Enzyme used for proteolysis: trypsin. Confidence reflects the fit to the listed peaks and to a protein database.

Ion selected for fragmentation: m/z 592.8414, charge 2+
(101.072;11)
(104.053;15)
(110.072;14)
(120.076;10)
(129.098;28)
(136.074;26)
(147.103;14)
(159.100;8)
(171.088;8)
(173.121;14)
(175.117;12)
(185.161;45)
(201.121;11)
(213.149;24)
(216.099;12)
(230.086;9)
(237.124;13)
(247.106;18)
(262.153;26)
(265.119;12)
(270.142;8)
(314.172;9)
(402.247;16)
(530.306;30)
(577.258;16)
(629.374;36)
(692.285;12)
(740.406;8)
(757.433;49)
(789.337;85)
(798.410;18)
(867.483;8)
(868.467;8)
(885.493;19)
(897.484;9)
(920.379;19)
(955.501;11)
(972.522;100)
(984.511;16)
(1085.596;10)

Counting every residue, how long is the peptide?
Peptide length = 11 residues.

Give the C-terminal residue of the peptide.
The residue is arginine (R).

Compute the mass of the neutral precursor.
A neutral mass of 1183.668 Da follows from (m/z − 1.00728) × 2.

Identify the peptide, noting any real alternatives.
VLSQQVQGGIR, 0.99

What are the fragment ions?
972.522 is y9, 757.433 is y7, 629.374 is y6, 530.306 is y5, 885.493 is y8, 402.247 is y4, 175.117 is y1, 101.072 is imm(Q), 955.501 is y9-NH3, 897.484 is b9, 868.467 is y8-NH3, 740.406 is y7-NH3